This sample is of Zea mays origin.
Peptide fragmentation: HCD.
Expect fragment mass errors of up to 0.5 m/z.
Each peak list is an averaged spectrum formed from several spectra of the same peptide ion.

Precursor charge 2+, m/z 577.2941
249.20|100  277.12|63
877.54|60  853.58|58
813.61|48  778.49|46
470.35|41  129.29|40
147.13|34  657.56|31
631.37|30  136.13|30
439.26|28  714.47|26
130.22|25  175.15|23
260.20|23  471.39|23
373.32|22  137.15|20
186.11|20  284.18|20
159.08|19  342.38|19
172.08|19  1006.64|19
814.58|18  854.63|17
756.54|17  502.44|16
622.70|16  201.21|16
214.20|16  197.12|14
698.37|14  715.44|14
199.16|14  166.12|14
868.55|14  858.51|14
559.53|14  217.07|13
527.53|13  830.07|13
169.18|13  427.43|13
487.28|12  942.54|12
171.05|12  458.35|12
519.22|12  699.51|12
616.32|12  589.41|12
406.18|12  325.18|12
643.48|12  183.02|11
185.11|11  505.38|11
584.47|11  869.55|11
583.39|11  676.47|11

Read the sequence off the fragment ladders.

In neutral form, the 2+ precursor at m/z 577.2941 has a mass of 1152.574 Da.

y ladder, starting at 19.018 for water plus a proton, read from the C-terminus:
y1 147.13: +128.11 = K/Q
y2 260.20: +113.07 = L/I
y3 373.32: +113.12 = L/I
y4 502.44: +129.12 = E
y5 631.37: +128.93 = E
y6 778.49: +147.12 = maybe F, or M(+15.99)
y7 877.54: +99.05 = V
y8 1006.64: +129.10 = E
Going from the last y ion to the whole peptide (MH+): 146.94 = F

These singly charged ions give only part of the sequence: FEV(147.12 Da)EELL(K/Q). L stands for leucine or isoleucine, which have the same mass.

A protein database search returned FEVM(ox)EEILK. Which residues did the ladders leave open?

147.12 Da is M(ox), whose residues add up to 147.035.
Its calculated mass is 1152.574 Da, and the precursor gives 1152.574.

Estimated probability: 0.99
Labelled peaks: y1 147.13; a2 249.20; y2 260.20; b2 277.12; y3 373.32; y7++ 439.26; y4 502.44; y5 631.37; y6 778.49; y7 877.54; y8 1006.64